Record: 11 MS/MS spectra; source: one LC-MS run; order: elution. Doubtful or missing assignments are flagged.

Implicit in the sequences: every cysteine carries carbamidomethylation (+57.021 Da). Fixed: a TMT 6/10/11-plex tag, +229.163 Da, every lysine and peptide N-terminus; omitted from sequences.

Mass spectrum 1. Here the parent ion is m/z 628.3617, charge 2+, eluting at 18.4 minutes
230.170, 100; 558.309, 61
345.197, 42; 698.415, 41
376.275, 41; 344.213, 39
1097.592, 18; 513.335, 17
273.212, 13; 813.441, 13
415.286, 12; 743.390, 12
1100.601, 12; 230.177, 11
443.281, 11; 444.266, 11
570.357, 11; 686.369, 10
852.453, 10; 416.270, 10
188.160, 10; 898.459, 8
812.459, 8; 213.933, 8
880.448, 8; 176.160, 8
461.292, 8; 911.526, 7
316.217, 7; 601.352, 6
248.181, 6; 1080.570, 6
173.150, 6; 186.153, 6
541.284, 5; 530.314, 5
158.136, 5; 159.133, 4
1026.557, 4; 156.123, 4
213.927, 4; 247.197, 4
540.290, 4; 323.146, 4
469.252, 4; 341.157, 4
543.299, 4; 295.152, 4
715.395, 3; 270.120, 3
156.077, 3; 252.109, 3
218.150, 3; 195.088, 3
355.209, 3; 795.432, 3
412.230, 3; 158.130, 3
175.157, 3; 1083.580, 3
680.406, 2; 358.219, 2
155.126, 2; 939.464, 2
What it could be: {"NVN(deam)AGGHK": 0.80, "N(deam)VNAGGHK": 0.20}
Source protein: Non-selective voltage-gated ion channel VDAC1 (Vdac1, Q60932); Species: Mus musculus
Peak identities (top candidate): 195.088 internal GH, 230.170 intact tag, 252.109 internal GGH, 316.217 a1+, 323.146 internal AGGH, 344.213 b1+, 376.275 y1+, 415.286 a2+, 443.281 b2+, 513.335 y2+, 530.314 a3+, 541.284 b3-NH3+, 558.309 b3+, 570.357 y3+, 686.369 b5+, 698.415 y5+, 715.395 a6+, 743.390 b6+, 813.441 y6+, 852.453 a7+, 880.448 b7+

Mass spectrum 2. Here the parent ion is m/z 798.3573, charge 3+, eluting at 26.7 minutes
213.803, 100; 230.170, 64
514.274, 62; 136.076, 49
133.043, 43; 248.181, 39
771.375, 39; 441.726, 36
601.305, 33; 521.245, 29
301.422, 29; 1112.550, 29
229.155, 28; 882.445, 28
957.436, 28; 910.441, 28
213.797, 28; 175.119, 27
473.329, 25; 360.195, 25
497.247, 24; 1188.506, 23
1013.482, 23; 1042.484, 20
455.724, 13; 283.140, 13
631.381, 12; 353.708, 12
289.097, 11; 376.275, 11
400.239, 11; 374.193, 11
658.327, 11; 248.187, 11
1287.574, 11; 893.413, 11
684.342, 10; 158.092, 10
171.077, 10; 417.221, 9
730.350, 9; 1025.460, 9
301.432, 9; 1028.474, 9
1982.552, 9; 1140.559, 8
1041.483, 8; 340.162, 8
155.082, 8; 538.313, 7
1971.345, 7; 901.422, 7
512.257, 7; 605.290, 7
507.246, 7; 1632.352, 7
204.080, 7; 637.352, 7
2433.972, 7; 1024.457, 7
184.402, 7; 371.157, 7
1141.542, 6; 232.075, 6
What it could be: {"RSNCYMVCAGESM(ox)SPGQGR via the M+1 peak": 0.99}
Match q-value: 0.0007; Source protein: Ryanodine receptor 2 (Ryr2, E9Q401); Species: Mus musculus
Peak identities: 133.043 C(cam) immonium, 136.076 Y immonium, 158.092 y1-NH3+, 175.119 y1+, 230.170 intact tag, 283.140 internal PGQ, 289.097 internal CAG, 340.162 internal PGQG, 360.195 y3+, 374.193 b4++, 417.221 y4+, 455.724 b5++, 497.247 y5-NH3+, 514.274 y5+, 521.245 b6++, 601.305 y6+, 684.342 y7-CH4SO+, 730.350 b4-NH3+, 771.375 y8-CH4SO+, 882.445 a5+, 893.413 b5-NH3+, 910.441 b5+, 957.436 y10-CH4SO+, 1013.482 a6+, 1024.457 b6-NH3+, 1025.460 b6-NH3+ isotope, 1028.474 y11-CH4SO+, 1041.483 b6+, 1042.484 b6+ isotope, 1112.550 a7+, 1140.559 b7+, 1188.506 y12-CH4SO+, 1287.574 y13-CH4SO+

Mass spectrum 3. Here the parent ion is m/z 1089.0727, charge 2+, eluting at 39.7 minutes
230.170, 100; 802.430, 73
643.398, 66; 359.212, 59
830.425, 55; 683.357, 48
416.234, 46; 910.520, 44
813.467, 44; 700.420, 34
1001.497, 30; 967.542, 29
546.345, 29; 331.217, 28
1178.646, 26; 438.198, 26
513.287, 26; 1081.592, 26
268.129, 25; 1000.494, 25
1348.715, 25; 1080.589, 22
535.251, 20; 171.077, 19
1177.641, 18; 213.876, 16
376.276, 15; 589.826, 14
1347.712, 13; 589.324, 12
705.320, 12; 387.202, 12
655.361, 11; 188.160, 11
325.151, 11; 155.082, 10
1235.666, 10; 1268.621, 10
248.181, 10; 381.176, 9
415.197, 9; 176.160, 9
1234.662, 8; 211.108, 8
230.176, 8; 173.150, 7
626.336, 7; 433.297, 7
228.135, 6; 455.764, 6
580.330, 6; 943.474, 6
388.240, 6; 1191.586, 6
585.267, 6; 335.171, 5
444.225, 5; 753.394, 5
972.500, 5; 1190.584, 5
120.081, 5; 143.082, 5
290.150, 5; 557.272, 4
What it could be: {"EGPP(ox)GFP(ox)GPP(ox)GPP(ox)GPP(ox)GK": 0.75}
Peak identities: 120.081 F immonium, 143.082 internal P(ox)G-CO, 155.082 internal GP, 171.077 internal P(ox)G, 211.108 internal PP(ox), 230.170 intact tag, 268.129 internal GPP(ox), 325.151 internal GPP(ox)G, 331.217 a1+, 359.212 b1+, 376.276 y1+, 381.176 internal P(ox)GPP(ox), 388.240 a2+, 415.197 internal PP(ox)GF, 416.234 b2+, 433.297 y2+, 438.198 internal P(ox)GPP(ox)G, 513.287 b3+, 535.251 internal P(ox)GPP(ox)GP, 546.345 y3+, 585.267 internal PP(ox)GFP(ox)G, 589.324 y10++, 589.826 y10++ isotope, 626.336 b4+, 643.398 y4+, 655.361 a5+, 683.357 b5+, 700.420 y5+, 802.430 a6+, 813.467 y6+, 830.425 b6+, 910.520 y7+, 943.474 b7+, 967.542 y8+, 972.500 a8+, 1000.494 b8+, 1001.497 b8+ isotope, 1080.589 y9+, 1081.592 y9+ isotope, 1177.641 y10+, 1178.646 y10+ isotope, 1234.662 y11+, 1235.666 y11+ isotope, 1347.712 y12+

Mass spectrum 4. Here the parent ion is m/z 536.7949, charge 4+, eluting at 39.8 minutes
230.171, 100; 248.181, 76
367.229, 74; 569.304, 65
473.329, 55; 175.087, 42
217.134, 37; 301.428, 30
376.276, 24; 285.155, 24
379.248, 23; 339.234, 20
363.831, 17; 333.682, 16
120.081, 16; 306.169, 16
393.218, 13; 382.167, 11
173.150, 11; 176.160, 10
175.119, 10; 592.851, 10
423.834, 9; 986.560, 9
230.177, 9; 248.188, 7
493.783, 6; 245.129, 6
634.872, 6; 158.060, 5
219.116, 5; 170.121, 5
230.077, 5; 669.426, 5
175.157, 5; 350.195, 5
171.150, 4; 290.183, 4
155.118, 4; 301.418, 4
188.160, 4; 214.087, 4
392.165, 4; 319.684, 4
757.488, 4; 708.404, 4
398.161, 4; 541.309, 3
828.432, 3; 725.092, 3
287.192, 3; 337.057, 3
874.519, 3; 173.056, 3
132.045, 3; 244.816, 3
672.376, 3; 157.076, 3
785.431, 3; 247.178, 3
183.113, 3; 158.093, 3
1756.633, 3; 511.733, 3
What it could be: {"HW(ox)PFM(ox)VVNDAGRPK": 0.75}
Peak identities: 120.081 F immonium, 217.134 internal PF-CO, 230.077 internal ND, 230.171 intact tag, 245.129 internal PF, 285.155 b2++, 333.682 b3++, 339.234 a1+, 367.229 b1+, 376.276 y1+, 379.248 y5++, 392.165 internal PFM(ox), 473.329 y2+, 493.783 y7++, 541.309 a2+, 569.304 b2+, 592.851 y9++, 669.426 y4-NH3+, 757.488 y5+, 986.560 y7+

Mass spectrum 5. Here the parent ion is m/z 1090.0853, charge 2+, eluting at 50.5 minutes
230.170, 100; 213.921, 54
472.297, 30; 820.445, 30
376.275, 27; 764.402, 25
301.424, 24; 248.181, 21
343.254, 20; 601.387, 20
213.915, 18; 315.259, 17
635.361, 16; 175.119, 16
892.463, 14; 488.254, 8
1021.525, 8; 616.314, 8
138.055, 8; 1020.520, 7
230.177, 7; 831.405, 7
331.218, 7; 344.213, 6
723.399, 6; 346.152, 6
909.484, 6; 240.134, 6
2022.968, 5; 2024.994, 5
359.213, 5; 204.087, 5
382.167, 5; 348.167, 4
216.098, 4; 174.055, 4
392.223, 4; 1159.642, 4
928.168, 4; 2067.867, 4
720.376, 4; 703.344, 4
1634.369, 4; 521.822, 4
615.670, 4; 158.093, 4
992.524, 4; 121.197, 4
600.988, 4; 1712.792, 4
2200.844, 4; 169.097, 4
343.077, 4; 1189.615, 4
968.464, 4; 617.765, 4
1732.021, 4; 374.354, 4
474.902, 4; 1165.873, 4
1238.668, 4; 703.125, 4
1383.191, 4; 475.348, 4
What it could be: {"IEYEQQPAAVPSMEK via the M+1 peak": 0.99}
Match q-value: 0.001; Source protein: SH3 and multiple ankyrin repeat domains protein 1 (Shank1, D3YZU1); Species: Mus musculus
Peak identities: 230.170 intact tag, 240.134 internal PAA, 315.259 a1+, 343.254 b1+, 376.275 y1+, 472.297 b2+, 635.361 b3+, 764.402 b4+, 820.445 y5+, 892.463 b5+, 992.524 a6+, 1020.520 b6+, 1021.525 b6+ isotope

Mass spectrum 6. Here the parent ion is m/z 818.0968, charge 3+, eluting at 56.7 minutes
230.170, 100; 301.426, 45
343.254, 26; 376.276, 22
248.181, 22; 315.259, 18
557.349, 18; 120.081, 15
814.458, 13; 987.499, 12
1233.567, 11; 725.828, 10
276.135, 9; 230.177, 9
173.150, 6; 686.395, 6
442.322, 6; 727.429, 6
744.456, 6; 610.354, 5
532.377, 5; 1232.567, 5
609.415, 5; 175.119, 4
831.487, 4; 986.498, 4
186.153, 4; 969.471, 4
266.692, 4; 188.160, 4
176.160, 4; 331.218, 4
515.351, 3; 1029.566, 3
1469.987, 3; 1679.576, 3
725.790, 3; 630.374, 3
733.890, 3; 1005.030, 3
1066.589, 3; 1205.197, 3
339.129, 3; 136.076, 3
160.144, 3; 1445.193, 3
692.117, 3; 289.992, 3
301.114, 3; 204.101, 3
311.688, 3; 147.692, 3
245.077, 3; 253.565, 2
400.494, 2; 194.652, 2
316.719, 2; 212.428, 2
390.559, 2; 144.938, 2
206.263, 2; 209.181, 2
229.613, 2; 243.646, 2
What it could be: {"IVDEQGDMDFQISPDRK via the M+1 peak": 0.99}
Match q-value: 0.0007; Source protein: Ankyrin-2 (Ank2, Q8C8R3); Species: Mus musculus
Peak identities: 120.081 F immonium, 230.170 intact tag, 266.692 y2++, 301.114 internal QGD, 315.259 a1+, 343.254 b1+, 376.276 y1+, 442.322 b2+, 515.351 y2-NH3+, 532.377 y2+, 557.349 b3+, 610.354 y8++, 630.374 y3-NH3+, 686.395 b4+, 727.429 y4-NH3+, 744.456 y4+, 814.458 b5+, 831.487 y5+, 969.471 b7-NH3+, 986.498 b7+, 987.499 b7+ isotope, 1232.567 b9+, 1233.567 b9+ isotope

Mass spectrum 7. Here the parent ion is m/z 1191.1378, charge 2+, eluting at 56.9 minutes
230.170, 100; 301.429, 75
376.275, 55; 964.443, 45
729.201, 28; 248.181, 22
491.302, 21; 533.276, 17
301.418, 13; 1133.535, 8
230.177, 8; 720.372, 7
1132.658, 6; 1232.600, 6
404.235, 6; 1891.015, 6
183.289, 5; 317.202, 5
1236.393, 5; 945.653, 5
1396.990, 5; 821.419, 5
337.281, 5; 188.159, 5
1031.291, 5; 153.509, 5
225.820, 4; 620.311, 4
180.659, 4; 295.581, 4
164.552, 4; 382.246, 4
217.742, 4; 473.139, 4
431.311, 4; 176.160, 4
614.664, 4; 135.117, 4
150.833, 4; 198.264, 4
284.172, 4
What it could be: {"SSESQTDVSVSNLNLVDK via the M+1 peak": 0.85}
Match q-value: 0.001
Peak identities: 230.170 intact tag, 317.202 b1+, 376.275 y1+, 404.235 b2+, 491.302 y2+, 533.276 b3+, 620.311 b4+, 964.443 b7+

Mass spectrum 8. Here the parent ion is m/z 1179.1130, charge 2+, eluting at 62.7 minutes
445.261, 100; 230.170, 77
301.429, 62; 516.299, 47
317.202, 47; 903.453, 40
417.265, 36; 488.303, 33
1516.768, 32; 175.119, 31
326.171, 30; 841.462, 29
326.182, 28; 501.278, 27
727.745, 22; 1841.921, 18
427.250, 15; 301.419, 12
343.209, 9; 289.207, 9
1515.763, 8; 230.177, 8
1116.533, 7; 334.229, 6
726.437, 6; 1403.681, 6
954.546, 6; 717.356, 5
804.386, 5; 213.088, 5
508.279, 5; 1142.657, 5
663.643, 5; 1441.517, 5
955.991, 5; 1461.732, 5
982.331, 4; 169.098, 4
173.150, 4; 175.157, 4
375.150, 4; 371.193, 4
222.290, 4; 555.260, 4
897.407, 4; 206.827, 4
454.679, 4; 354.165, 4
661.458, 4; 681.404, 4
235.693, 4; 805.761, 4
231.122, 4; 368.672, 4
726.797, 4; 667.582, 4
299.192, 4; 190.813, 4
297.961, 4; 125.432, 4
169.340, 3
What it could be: {"SQAPLDLSLSPDVSSEASPAR via the M+1 peak": 0.99}
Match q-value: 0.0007; Source protein: Pecanex-like protein 3 (Pcnx3, Q8VI59); Species: Mus musculus
Peak identities: 169.098 internal AP, 175.119 y1+, 213.088 internal PD, 230.170 intact tag, 289.207 a1+, 317.202 b1+, 326.171 internal PLD, 326.182 y3-NH3+, 343.209 y3+, 375.150 internal SSEA, 417.265 a2+, 427.250 b2-H2O+, 445.261 b2+, 488.303 a3+, 501.278 y5+, 516.299 b3+, 717.356 y7+, 726.437 b5+, 804.386 y8+, 841.462 b6+, 903.453 y9+, 954.546 b7+, 1515.763 y15+, 1516.768 y15+ isotope

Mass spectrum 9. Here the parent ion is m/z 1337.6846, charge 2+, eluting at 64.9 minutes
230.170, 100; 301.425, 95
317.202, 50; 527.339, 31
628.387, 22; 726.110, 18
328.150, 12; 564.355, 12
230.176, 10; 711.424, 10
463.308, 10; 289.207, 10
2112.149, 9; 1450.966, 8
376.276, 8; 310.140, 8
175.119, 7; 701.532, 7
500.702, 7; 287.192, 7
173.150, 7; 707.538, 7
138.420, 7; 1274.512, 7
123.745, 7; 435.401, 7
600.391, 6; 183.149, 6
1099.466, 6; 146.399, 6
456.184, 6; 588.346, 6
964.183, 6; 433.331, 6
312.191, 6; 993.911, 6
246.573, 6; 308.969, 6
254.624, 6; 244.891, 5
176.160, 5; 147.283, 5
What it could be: {"SPLTPETPSSEEVSYEFTSK via the M+1 peak": 0.90}
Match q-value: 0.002; Source protein: 480-kDa ankyrinG (Ank3, W6PPR4); Species: Mus musculus
Peak identities: 230.170 intact tag, 289.207 a1+, 310.140 internal TPE-H2O, 312.191 internal PLT, 317.202 b1+, 328.150 internal TPE, 376.276 y1+, 463.308 y2+, 527.339 b3+, 564.355 y3+, 600.391 a4+, 628.387 b4+, 711.424 y4+

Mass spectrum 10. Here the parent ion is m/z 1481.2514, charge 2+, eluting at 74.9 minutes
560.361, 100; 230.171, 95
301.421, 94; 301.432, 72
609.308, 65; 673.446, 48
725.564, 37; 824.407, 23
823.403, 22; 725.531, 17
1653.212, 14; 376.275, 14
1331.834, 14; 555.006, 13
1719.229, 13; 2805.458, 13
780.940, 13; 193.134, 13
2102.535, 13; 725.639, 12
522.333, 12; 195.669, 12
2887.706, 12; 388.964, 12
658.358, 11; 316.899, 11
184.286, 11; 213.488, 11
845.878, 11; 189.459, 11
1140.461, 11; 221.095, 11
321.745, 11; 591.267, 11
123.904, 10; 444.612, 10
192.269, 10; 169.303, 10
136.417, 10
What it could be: {"YTDVDTGLGTDLSMTTQSGDLPSK via the M+1 peak": 0.60}
Peak identities: 230.171 intact tag, 376.275 y1+, 560.361 y3+, 609.308 b3+, 673.446 y4+, 823.403 b5+, 824.407 b5+ isotope

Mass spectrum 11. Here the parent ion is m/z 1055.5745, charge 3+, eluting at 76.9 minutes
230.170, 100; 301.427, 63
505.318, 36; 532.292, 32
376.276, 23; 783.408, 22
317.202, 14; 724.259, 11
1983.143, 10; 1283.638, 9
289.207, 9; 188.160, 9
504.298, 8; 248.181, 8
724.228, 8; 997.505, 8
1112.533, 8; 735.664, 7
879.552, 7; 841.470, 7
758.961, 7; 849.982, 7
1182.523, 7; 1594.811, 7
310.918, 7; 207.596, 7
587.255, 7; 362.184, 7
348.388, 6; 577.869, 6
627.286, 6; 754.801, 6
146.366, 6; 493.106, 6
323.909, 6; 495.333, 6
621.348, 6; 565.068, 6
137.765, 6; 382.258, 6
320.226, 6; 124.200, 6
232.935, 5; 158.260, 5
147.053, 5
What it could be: {"SSQPKPVIDADTALGIDDVYDEK via the M+1 peak": 0.90}
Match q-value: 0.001; Source protein: Potassium voltage-gated channel subfamily KQT member 5 (Kcnq5, Q9JK45); Species: Mus musculus
Peak identities: 230.170 intact tag, 289.207 a1+, 317.202 b1+, 376.276 y1+, 504.298 a3+, 505.318 y2+, 532.292 b3+, 783.408 y4+, 879.552 internal PKPVID, 997.505 y6+, 1112.533 y7+

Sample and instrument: Species of origin: Mus musculus. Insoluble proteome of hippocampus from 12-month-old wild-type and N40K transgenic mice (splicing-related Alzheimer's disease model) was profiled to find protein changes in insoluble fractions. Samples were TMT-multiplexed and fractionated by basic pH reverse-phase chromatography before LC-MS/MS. Conditions of this sample: run type: fraction series; material: hippocampus; time: 12 months of age; extract: RIPA-insoluble fraction (8 M urea, 2% SDS); tmt mix: wild type and N40K transgenic; fraction: 36. enzyme=trypsin. Spectra were recorded on Q Exactive HF using HCD fragmentation.